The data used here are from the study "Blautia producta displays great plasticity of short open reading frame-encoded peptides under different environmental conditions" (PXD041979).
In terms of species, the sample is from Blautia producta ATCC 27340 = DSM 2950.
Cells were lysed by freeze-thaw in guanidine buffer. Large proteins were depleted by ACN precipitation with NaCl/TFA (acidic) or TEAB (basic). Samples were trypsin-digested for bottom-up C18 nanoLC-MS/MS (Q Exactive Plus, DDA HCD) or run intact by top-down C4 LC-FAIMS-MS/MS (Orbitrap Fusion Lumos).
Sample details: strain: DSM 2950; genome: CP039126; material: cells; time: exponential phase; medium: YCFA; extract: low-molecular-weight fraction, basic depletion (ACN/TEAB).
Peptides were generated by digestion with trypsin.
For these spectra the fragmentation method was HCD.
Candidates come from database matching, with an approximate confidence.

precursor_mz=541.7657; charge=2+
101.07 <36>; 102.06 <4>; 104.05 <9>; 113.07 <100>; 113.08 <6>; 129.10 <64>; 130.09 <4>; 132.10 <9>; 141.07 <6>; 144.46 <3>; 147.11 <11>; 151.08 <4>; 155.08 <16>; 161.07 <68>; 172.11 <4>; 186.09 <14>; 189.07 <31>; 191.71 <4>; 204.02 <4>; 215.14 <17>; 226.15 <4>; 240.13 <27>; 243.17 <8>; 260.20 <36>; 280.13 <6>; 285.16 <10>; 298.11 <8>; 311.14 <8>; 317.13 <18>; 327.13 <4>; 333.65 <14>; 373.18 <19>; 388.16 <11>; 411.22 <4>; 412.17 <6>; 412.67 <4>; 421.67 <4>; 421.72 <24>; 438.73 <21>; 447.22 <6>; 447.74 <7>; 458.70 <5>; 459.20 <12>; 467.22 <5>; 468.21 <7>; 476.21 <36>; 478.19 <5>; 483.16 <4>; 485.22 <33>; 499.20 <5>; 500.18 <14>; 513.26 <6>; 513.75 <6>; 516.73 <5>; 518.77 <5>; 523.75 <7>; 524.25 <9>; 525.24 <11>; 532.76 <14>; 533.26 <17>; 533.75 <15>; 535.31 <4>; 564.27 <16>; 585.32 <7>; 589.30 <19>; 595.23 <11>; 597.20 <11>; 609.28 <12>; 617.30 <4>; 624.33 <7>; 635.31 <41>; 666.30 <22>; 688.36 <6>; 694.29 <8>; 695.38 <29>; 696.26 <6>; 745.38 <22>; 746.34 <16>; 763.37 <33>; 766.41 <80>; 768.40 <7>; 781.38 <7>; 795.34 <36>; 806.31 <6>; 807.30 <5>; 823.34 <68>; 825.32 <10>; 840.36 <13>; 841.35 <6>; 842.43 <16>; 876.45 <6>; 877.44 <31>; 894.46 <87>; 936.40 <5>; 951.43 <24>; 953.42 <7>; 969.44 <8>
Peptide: GMQAANVEKL + a sodium ion in place of a proton (+21.982 Da) (site open) (90%)
Protein match: Cold-shock protein (GXM18_07700, A0ABX6J5K1) | Organism: Blautia producta
Matched peaks: [(101.07, "immonium Q"), (104.05, "immonium M"), (132.10, "y1+"), (161.07, "a2+"), (186.09, "int(AN)"), (189.07, "b2+"), (243.17, "y2-NH3+"), (260.20, "y2+"), (280.13, "int(E(+21.98)K)"), (285.16, "int(ANV)"), (317.13, "b3+"), (388.16, "b4+"), (411.22, "y3+"), (438.73, "y8-H2O++"), (447.74, "y8++"), (459.20, "b5+"), (513.26, "y9++"), (513.75, "y9++ isotope"), (532.76, "parent-H2O++"), (533.26, "parent-NH3++"), (624.33, "y5+"), (766.41, "y7+"), (795.34, "a8+"), (806.31, "b8-NH3+"), (823.34, "b8+"), (876.45, "y8-H2O+"), (877.44, "y8-NH3+"), (894.46, "y8+"), (951.43, "b9+")]